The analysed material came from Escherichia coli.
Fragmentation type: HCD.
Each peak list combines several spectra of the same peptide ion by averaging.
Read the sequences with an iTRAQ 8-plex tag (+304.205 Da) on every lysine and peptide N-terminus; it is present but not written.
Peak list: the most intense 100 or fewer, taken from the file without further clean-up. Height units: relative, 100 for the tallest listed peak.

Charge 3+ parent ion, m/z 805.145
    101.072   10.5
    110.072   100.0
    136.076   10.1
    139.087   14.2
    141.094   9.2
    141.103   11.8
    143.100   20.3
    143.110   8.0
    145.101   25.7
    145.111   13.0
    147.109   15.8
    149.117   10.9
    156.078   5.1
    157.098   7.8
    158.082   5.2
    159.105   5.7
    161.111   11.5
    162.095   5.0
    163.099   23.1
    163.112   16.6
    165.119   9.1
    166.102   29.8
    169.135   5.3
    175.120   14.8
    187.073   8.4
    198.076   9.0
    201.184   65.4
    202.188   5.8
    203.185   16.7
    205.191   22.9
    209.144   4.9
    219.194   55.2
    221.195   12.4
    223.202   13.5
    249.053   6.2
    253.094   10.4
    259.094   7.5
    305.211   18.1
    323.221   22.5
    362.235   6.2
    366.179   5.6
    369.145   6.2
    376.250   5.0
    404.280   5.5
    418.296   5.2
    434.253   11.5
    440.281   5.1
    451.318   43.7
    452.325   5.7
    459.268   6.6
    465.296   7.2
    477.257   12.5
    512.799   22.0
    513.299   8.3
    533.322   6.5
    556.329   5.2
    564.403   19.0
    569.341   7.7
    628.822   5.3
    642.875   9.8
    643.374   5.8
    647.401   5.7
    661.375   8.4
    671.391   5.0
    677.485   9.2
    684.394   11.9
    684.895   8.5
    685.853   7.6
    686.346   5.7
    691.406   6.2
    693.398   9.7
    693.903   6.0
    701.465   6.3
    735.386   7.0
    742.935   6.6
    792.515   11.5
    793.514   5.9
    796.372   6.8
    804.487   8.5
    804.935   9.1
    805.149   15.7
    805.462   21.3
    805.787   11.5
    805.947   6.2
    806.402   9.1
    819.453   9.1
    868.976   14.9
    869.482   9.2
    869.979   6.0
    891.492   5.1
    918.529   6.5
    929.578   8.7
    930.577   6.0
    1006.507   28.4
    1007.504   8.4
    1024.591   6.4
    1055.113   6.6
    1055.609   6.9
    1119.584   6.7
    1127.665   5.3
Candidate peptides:
#1 GDKDIFTVHDILK - confident
Elemental formula: C89[13C]21H181N26[15N]3O30
Protein: Tryptophan synthase beta chain (trpB, P0A879)
Protein positions: 380-392
Species: Escherichia coli
Residues the ladder does not order: K3-D4
Annotated peaks:
ion	m/z
imm H	110.072
intact tag	305.211
b1	362.235
internal-HDI	366.179
y1	451.318
y1+i	452.325
b2	477.257
b4²⁺	512.799
b4²⁺+i	513.299
y2	564.403
b5²⁺	569.341
b6²⁺	642.875
b6²⁺+i	643.374
y3	677.485
b7-H2O²⁺	684.394
b7-H2O²⁺+i	684.895
b7²⁺	693.398
b7²⁺+i	693.903
b8²⁺	742.935
y4	792.515
y4+i	793.514
p³⁺	805.149
b10²⁺	868.976
b10²⁺+i	869.482
b10²⁺+2i	869.979
y5	929.578
y5+i	930.577
b4	1024.591